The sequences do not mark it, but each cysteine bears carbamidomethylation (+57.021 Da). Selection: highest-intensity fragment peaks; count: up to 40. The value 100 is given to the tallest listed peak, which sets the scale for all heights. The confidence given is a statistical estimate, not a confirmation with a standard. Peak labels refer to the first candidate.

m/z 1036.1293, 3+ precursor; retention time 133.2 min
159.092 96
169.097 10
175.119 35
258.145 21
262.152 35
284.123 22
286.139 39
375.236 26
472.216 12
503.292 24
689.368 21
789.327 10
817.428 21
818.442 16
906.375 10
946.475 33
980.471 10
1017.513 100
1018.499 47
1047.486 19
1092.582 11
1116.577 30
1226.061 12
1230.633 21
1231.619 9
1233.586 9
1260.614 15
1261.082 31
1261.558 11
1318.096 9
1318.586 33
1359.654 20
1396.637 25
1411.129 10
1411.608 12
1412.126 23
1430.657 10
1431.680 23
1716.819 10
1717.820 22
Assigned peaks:
y1	175.119
y2	262.152
y3	375.236
y4	503.292
y5	689.368
y6	817.428
y7	946.475
y8	1017.513
y9	1116.577
y10	1230.633
y11	1359.654
y15	1716.819
y23²⁺	1318.096
y24²⁺	1411.129
b3	286.139
b4	472.216
a3	258.145
W immonium	159.092
ID: DGLWDAFN[Ammonia-loss]GYHMGQTAENVAEQWQISR, probability 0.60
Neutral mass: 3105.366 Da

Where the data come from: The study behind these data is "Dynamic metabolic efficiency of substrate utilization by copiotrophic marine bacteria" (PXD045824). The study covers Alteromonas macleodii and Ruegeria pomeroyi DSS-3. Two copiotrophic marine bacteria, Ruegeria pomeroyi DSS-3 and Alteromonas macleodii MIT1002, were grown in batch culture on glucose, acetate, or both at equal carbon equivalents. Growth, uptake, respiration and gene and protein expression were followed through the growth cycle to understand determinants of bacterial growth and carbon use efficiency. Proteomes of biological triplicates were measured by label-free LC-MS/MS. Conditions of this sample: strain: DSS-3; material: cells; medium: acetate. The enzyme used for digestion was trypsin. Data were collected on Orbitrap Fusion.